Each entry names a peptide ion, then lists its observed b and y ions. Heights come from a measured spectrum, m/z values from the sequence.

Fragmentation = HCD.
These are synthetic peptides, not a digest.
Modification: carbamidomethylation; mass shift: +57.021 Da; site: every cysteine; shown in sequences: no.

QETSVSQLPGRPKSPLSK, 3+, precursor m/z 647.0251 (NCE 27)
-----
[147.113,8] = y1
[234.145,5] = y2
[258.108,16] = b2
[533.822,25] = y10++
[590.364,9] = y11++
[654.393,12] = y12++
[697.909,100] = y13++
[747.444,24] = y14++
[790.960,29] = y15++
[841.483,53] = y16++
[906.005,5] = y17++
[1066.637,4] = y10
-----

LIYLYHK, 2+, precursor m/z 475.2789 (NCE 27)
-----
[147.113,3] = y1
[227.175,23] = b2
[284.172,13] = y2
[362.195,9] = y5++
[390.239,4] = b3
[418.737,5] = y6++
[447.235,12] = y3
[503.323,1] = b4
[560.319,12] = y4
[723.382,100] = y5
[803.445,1] = b6
[836.466,13] = y6
-----

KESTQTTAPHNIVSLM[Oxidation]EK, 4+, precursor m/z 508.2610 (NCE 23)
-----
[147.113,9] = y1
[173.092,3] = b3++
[258.145,2] = b2
[287.645,11] = b5++
[312.157,3] = y5++
[338.169,10] = b6++
[446.225,17] = b4
[452.571,5] = y12+++
[475.255,9] = y8++
[486.254,11] = y13+++
[543.784,25] = y9++
[574.283,27] = b5
[592.311,100] = y10++
[598.289,15] = b11++
[623.307,81] = y5
[627.829,55] = y11++
[654.831,35] = b12++
[675.331,15] = b6
[678.353,81] = y12++
[704.365,9] = b13++
[722.375,29] = y6
[728.877,72] = y13++
[804.423,16] = b15++
[949.502,5] = y8
-----

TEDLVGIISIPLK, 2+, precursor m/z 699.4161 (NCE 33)
-----
[147.113,12] = y1
[231.098,30] = b2
[260.197,5] = y2
[346.124,89] = b3
[357.250,100] = y3
[459.209,21] = b4
[470.334,7] = y4
[557.366,12] = y5
[558.277,5] = b5
[615.298,5] = b6
[670.450,17] = y6
[783.534,10] = y7
[840.555,65] = y8
[939.624,31] = y9
[1052.708,6] = y10
[1167.735,14] = y11
-----

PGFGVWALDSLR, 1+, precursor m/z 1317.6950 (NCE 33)
-----
[155.081,2] = b2
[175.119,25] = y1
[288.203,6] = y2
[302.150,5] = b3
[359.171,15] = b4
[375.235,100] = y3
[458.240,24] = b5
[490.262,7] = y4
[603.346,2] = y5
[644.319,16] = b6
[674.383,8] = y6
[715.356,21] = b7
[828.440,12] = b8
[860.462,4] = y7
[943.467,13] = b9
[1030.499,4] = b10
[1143.583,3] = b11
[1163.621,3] = y10
-----

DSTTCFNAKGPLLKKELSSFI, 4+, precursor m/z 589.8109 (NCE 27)
-----
[132.102,49] = y1
[203.066,30] = b2
[279.170,15] = y2
[598.017,6] = y16+++
[635.336,3] = b17+++
[651.361,48] = y17+++
[685.043,100] = y18+++
[718.726,98] = y19+++
[742.381,4] = b20+++
[747.736,8] = y20+++
[822.988,6] = y15++
[896.522,9] = y16++
[952.501,21] = b17++
[976.537,7] = y17++
-----

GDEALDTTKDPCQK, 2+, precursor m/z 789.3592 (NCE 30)
-----
[147.113,8] = y1
[173.056,11] = b2
[275.171,7] = y2
[302.098,18] = b3
[373.135,28] = b4
[435.202,4] = y3
[486.219,7] = b5
[489.240,2] = y8++
[532.255,100] = y4
[546.753,7] = y9++
[601.246,4] = b6
[603.295,9] = y10++
[638.814,9] = y11++
[647.282,10] = y5
[702.294,3] = b7
[703.335,11] = y12++
[775.377,7] = y6
[876.424,9] = y7
[977.472,15] = y8
[1046.464,52] = b10
[1092.499,29] = y9
[1205.583,10] = y10
[1276.620,2] = y11
[1303.547,3] = b12
[1431.606,3] = b13
-----

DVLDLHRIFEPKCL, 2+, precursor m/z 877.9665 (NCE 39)
-----
[132.102,12] = y1
[215.103,93] = b2
[292.133,100] = y2
[328.187,15] = b3
[420.228,23] = y3
[425.233,17] = b7++
[443.214,34] = b4
[481.775,6] = b8++
[517.280,38] = y4
[555.309,6] = b9++
[556.298,5] = b5
[619.830,11] = b10++
[693.357,14] = b6
[812.419,5] = b13++
[849.458,32] = b7
[962.542,9] = b8
[1062.576,12] = y8
[1109.610,13] = b9
[1199.635,16] = y9
[1238.653,36] = b10
[1312.719,5] = y10
[1427.746,4] = y11
-----

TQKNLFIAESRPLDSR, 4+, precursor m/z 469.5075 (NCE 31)
-----
[175.119,9] = y1
[230.114,7] = b2
[262.151,82] = y2
[293.171,2] = b5++
[366.706,5] = b6++
[372.212,2] = y6++
[377.178,2] = y3
[415.728,30] = y7++
[472.251,6] = b4
[480.249,25] = y8++
[515.767,100] = y9++
[549.306,5] = y14+++
[566.803,2] = b10++
[572.309,66] = y10++
[585.336,14] = b5
[587.315,10] = y5
[645.844,12] = y11++
[702.386,2] = y12++
[732.404,14] = b6
-----

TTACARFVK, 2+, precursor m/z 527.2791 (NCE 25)
-----
[147.113,100] = y1
[203.103,44] = b2
[246.181,11] = y2
[404.692,12] = b7++
[426.231,46] = y7++
[476.755,39] = y8++
[620.388,22] = y5
[661.309,15] = b6
[780.419,39] = y6
[808.377,16] = b7
[851.456,82] = y7
[907.445,72] = b8
-----

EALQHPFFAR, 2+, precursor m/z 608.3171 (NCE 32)
-----
[175.119,18] = y1
[201.087,15] = b2
[246.156,2] = y2
[314.171,7] = b3
[319.176,3] = y5++
[387.706,8] = y6++
[393.224,3] = y3
[442.230,3] = b4
[508.277,3] = y8++
[540.293,7] = y4
[543.796,3] = y9++
[579.289,7] = b5
[637.346,100] = y5
[774.405,40] = y6
[902.463,14] = y7
-----